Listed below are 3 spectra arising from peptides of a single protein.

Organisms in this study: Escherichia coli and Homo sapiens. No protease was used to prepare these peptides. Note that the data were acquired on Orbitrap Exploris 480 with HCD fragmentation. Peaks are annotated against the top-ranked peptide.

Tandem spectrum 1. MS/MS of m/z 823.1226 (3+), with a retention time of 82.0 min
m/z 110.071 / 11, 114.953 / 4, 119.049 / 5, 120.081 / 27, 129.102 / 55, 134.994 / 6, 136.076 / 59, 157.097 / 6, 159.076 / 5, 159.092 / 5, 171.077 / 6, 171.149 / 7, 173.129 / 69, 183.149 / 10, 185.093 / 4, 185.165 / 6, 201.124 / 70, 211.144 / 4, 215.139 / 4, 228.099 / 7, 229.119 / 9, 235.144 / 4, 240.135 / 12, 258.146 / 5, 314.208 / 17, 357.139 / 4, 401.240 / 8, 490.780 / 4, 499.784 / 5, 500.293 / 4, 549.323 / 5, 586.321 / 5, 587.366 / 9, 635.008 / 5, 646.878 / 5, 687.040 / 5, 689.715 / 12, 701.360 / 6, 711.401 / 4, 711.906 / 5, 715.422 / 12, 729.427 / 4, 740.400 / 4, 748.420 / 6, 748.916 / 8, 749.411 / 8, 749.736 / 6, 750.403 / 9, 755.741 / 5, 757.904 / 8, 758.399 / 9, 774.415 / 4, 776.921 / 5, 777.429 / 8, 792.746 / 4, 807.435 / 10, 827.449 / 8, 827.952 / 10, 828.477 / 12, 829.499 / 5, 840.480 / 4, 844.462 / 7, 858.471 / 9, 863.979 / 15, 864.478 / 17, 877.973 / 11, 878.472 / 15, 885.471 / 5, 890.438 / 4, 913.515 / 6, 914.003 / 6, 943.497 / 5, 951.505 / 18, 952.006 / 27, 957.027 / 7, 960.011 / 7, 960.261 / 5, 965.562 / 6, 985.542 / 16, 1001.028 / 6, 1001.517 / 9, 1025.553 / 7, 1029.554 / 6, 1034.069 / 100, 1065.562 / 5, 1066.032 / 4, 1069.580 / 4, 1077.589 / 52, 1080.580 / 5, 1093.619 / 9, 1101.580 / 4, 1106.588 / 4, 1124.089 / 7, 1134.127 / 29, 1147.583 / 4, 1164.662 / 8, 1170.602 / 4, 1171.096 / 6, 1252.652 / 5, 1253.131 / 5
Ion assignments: {"y6": 729.427, "y7 +E": 858.471, "y12++": 701.360, "y13++ +L": 757.904, "y14++ +V": 807.435, "y15++ +L": 863.979, "y16++ +V": 913.515, "y17++ +S": 957.027, "y18++ +G": 985.542, "y19++ +P": 1034.069, "y20++ +S": 1077.589, "y21++ +L": 1134.127, "b2 +SL": 201.124, "b3 +L": 314.208, "b4 +S": 401.240, "y19-NH3++": 1025.553, "a2": 173.129, "y13++ isotope": 758.399, "y15++ isotope": 864.478}
Best match: SLLSPGSVLVLSARNDEALRQLE 99%

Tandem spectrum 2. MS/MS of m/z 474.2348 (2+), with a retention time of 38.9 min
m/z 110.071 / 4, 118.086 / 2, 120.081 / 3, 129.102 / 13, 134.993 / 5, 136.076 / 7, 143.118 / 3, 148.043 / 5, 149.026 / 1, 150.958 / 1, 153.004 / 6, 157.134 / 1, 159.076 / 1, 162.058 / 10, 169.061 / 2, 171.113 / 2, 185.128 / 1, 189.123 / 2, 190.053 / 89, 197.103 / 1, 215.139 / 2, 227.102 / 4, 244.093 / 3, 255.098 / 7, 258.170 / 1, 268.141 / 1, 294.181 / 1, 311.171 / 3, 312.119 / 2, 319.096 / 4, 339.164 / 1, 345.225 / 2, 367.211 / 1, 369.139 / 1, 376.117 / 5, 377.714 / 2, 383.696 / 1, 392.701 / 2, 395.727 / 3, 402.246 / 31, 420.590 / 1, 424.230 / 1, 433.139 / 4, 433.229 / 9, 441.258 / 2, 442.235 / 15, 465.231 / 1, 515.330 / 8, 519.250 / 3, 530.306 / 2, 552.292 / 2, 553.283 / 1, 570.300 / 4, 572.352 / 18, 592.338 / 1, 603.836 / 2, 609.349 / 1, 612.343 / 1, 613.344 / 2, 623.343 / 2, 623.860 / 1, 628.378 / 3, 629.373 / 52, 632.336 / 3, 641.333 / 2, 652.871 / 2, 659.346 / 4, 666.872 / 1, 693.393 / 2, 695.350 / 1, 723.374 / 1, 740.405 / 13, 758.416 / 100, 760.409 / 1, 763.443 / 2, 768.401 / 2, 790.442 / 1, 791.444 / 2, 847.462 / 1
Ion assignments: {"y1 +V": 118.086, "y2 +A": 189.123, "y3 +R": 345.225, "y4 +G": 402.246, "y5 +L": 515.330, "y5++": 258.170, "y6 +G": 572.352, "y7 +G": 629.373, "y8 +E": 758.416, "b1 +[+42.0106]-M[+15.9949]": 190.053, "b2 +E": 319.096, "b3 +G": 376.117, "b4 +G": 433.139, "y2-H2O": 171.113, "y7-NH3": 612.343, "y8-H2O": 740.405, "b2-CH4SO": 255.098, "b3-CH4SO": 312.119, "b4-CH4SO": 369.139, "b7-CH4SO": 695.350, "a1": 162.058, "precursor-CH4SO++": 442.235, "precursor-H2O++": 465.231, "internal-EGG": 244.093}
Best match: [+42.0106]-M[+15.9949]EGGLGRAV 99%

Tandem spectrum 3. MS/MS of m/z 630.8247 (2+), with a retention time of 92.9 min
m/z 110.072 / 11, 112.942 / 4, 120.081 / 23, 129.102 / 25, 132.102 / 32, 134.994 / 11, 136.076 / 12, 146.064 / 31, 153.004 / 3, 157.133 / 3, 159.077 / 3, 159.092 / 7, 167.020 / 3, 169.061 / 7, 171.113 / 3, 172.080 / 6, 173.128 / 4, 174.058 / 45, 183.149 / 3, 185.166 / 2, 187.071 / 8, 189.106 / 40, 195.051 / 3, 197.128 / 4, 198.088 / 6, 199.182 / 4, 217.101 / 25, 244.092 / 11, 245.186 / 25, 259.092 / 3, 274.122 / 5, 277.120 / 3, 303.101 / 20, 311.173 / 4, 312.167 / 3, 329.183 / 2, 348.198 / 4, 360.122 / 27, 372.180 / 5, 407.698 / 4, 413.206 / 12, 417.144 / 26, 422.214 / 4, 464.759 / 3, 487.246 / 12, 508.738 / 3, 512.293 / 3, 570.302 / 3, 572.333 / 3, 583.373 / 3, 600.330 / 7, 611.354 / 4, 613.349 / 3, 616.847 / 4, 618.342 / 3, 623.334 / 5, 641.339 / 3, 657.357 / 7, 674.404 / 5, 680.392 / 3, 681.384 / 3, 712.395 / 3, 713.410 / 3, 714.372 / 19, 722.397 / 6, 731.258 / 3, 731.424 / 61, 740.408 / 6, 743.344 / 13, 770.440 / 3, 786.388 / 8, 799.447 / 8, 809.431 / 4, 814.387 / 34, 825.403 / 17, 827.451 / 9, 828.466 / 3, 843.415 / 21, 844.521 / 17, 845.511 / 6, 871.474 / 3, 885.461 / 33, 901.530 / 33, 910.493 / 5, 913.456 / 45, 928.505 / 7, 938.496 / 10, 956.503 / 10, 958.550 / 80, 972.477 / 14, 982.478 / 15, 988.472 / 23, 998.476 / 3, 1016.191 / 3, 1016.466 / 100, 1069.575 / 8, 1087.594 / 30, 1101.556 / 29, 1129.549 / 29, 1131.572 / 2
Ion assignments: {"y1 +L": 132.102, "y2 +L": 245.186, "y3 +C": 348.198, "y6 +RAV": 674.404, "y7 +G": 731.424, "y9 +GL": 901.530, "y10 +G": 958.550, "y11 +E": 1087.594, "b1 +[+42.0106]-M": 174.058, "b2 +E": 303.101, "b3 +G": 360.122, "b4 +G": 417.144, "b7 +LGR": 743.344, "b7++": 372.180, "b8 +A": 814.387, "b8++": 407.698, "b9 +V": 913.456, "b10 +C": 1016.466, "b10++": 508.738, "b11 +L": 1129.549, "y11-H2O": 1069.575, "a1": 146.064, "a8": 786.388, "a9": 885.461, "a10": 988.472, "a11": 1101.556, "internal-EG-CO": 159.077, "internal-EG-H2O": 169.061, "internal-GL": 171.113, "internal-EG": 187.071, "internal-CL-CO": 189.106, "internal-CL": 217.101, "internal-EGG": 244.092, "internal-AVC": 274.122}
Best match: [+42.0106]-MEGGLGRAVCLL 99%

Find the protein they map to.
Sepiapterin reductase (SPR, P35270, Homo sapiens).

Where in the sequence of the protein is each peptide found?
MEGGLGRAV (1-9), MEGGLGRAVCLL (1-12), SLLSPGSVLVLSARNDEALRQLE (29-51).

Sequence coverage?
The peptides include 35 of the 261 residues of the protein (13%).